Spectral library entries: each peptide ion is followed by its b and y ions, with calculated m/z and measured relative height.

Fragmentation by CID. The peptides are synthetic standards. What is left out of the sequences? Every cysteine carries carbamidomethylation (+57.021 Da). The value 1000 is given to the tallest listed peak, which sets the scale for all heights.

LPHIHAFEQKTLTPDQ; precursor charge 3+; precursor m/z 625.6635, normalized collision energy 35
211.144 = 6 [b2]
231.147 = 1 [b4++]
262.103 = 34 [y2]
299.677 = 1 [b5++]
335.195 = 5 [b6++]
348.203 = 5 [b3]
359.156 = 261 [y3]
401.719 = 1 [y7++]
408.729 = 23 [b7++]
460.204 = 132 [y4]
461.287 = 29 [b4]
465.748 = 5 [y8++]
473.251 = 38 [b8++]
530.269 = 9 [y9++]
537.280 = 48 [b9++]
573.288 = 9 [y5]
598.346 = 18 [b5]
601.327 = 43 [b10++]
603.804 = 40 [y10++]
639.322 = 9 [y11++]
651.851 = 33 [b11++]
669.383 = 9 [b6]
674.336 = 13 [y6]
708.393 = 306 [b12++]
758.917 = 1000 [b13++]
764.394 = 7 [y13++]
802.430 = 19 [y7]
807.444 = 35 [b14++]
816.452 = 18 [b7]
832.923 = 70 [y14++]
864.957 = 570 [b15++]
881.450 = 17 [y15++]
930.489 = 19 [y8]
945.494 = 15 [b8]
1059.532 = 12 [y9]
1073.553 = 14 [b9]
1201.648 = 1 [b10]
1206.600 = 2 [y10]
1277.637 = 1 [y11]
1414.696 = 1 [y12]
1415.779 = 1 [b12]

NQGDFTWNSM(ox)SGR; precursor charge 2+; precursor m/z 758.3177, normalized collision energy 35
232.140 = 23 [y2]
243.109 = 152 [b2]
300.130 = 37 [b3]
319.172 = 160 [y3]
334.145 = 15 [y6++]
415.157 = 164 [b4]
427.185 = 3 [y7++]
466.208 = 157 [y4]
477.709 = 10 [y8++]
551.243 = 77 [y9++]
553.240 = 422 [y5]
562.226 = 162 [b5]
608.756 = 8 [y10++]
637.267 = 60 [y11++]
663.273 = 234 [b6]
667.283 = 813 [y6]
701.296 = 231 [y12++]
849.353 = 167 [b7]
853.362 = 982 [y7]
954.410 = 1000 [y8]
963.396 = 119 [b8]
1050.427 = 54 [b9]
1101.478 = 533 [y9]
1197.463 = 71 [b10]
1216.505 = 167 [y10]
1273.527 = 991 [y11]
1284.495 = 51 [b11]
1341.516 = 26 [b12]

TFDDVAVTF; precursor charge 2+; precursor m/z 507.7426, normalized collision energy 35
166.086 = 1000 [y1]
249.123 = 153 [b2]
267.134 = 960 [y2]
366.202 = 259 [y3]
437.239 = 755 [y4]
479.177 = 940 [b4]
578.246 = 585 [b5]
649.283 = 515 [b6]
651.335 = 22 [y6]
748.351 = 896 [b7]
849.399 = 941 [b8]